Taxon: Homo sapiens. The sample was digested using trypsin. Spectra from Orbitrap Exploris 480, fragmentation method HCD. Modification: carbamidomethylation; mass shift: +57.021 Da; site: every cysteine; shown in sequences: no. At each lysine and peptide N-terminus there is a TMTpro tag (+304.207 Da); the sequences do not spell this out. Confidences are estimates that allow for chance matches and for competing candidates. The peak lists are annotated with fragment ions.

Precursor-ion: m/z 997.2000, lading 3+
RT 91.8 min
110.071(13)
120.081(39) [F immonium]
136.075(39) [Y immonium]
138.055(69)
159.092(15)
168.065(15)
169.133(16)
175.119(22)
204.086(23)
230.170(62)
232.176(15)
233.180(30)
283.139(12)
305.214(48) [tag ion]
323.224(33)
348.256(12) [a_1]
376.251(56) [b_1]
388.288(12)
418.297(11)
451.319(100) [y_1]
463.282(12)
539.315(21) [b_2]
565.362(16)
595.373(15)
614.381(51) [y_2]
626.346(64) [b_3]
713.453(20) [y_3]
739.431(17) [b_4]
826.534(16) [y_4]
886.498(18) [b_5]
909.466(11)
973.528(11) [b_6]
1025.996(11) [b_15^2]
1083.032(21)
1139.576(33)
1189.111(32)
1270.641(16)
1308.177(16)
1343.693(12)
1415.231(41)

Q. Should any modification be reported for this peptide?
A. Negative.

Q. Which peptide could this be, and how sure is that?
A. AYSLFSYNTQGRDNELLVYK
Confidence: 99%
Competing matches: none

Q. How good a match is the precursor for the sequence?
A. Compared with the calculated m/z (997.2020), the error amounts to -2.0 ppm.

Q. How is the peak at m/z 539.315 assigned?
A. Identity of m/z 539.315: b_2 - the first 2 residues (AY), charge 1+.